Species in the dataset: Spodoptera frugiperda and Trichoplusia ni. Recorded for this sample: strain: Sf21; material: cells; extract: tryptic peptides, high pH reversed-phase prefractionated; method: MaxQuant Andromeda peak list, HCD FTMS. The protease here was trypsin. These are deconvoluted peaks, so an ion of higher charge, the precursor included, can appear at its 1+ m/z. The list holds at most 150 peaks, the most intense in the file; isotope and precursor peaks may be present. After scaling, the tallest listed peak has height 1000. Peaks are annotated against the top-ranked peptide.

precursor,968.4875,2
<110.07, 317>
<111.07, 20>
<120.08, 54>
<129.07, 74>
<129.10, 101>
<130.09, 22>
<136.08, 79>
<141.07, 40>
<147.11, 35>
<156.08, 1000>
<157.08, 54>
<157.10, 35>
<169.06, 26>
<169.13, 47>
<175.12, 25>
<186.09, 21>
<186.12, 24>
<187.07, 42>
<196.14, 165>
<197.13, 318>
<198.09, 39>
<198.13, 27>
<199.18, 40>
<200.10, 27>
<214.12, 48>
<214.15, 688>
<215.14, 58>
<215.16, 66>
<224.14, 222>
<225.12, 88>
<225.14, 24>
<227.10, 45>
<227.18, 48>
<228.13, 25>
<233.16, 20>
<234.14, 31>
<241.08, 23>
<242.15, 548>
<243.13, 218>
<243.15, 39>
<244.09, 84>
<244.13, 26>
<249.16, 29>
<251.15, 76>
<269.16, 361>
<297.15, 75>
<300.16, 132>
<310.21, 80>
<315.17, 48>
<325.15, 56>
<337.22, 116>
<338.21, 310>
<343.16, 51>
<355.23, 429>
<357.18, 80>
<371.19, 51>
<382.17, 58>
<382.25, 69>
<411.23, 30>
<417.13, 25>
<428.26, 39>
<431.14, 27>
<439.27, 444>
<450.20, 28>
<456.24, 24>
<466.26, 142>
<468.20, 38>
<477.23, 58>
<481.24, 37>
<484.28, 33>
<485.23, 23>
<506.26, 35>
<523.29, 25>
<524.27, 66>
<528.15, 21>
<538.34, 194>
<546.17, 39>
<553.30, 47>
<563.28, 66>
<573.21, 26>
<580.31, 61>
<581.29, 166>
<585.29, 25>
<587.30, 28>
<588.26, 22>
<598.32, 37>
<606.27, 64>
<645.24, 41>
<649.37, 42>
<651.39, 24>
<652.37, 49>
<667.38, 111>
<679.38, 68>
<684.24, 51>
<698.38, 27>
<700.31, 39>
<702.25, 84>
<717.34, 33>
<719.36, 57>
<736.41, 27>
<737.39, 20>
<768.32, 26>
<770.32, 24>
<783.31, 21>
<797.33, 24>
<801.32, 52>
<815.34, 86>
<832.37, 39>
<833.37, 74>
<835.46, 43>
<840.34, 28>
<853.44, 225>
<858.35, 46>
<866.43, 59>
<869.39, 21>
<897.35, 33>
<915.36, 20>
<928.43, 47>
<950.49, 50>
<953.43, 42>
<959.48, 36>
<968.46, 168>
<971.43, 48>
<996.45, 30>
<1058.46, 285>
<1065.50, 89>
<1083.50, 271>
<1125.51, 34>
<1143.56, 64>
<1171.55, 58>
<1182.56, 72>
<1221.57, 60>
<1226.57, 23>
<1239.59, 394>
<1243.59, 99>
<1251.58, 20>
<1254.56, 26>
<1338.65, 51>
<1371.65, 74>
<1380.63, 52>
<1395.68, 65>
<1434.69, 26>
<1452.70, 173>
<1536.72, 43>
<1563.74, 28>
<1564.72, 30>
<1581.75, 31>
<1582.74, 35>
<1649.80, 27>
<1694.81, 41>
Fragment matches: 110.07 imm H | 111.07 imm H isotope | 129.10 internal GV-CO | 156.08 y(1) | 157.08 y(1) isotope | 157.10 internal GV | 169.06 internal EG-H2O | 187.07 internal EG | 199.18 internal LL-CO | 214.12 internal GGV | 214.15 a(2) | 215.14 internal LE-CO | 215.16 a(2) isotope | 224.14 b(2)-H2O | 225.12 b(2)-NH3 | 225.14 b(2)-H2O isotope | 227.18 internal LL | 242.15 b(2) | 243.13 internal LE | 243.15 b(2) isotope | 244.09 internal EGG | 251.15 y(2)-H2O | 269.16 y(2) | 300.16 internal LEG | 337.22 b(3)-H2O | 338.21 b(3)-NH3 | 343.16 internal EGGV | 355.23 b(3) | 357.18 internal LEGG | 371.19 internal VGVD | 382.25 y(3) | 417.13 internal DDGE | 431.14 internal DGEE | 439.27 y(4) | 466.26 b(4)-H2O | 484.28 b(4) | 523.29 b(5)-H2O | 524.27 b(5)-NH3 | 538.34 y(5) | 580.31 b(6)-H2O | 581.29 b(6)-NH3 | 598.32 b(6) | 649.37 y(6)-H2O | 667.38 y(6) | 679.38 b(7)-H2O | 835.46 b(9)-H2O | 853.44 y(8) | 950.49 b(10)-H2O | 959.48 precursor-H2O++ | 1083.50 y(10) | 1182.56 y(11) | 1221.57 y(12)-H2O | 1239.59 y(12) | 1251.58 b(13)-H2O | 1338.65 y(13) | 1380.63 b(14)-H2O | 1395.68 y(14) | 1434.69 y(15)-H2O | 1452.70 y(15) | 1536.72 b(16)-H2O | 1563.74 y(16)-H2O | 1581.75 y(16) | 1649.80 b(17)-H2O
Top candidate: QLLEGGVGVDDGEEVGLLH - secure, 99%
Modifications: none | Chemical formula: C83H134N22O31 | Bonds covered: 15 of 18 | Neutral mass: 1934.960 Da | Cleavage: one end was not made by the enzyme | Residues whose order the peaks leave open: Q1-L2, G12-E13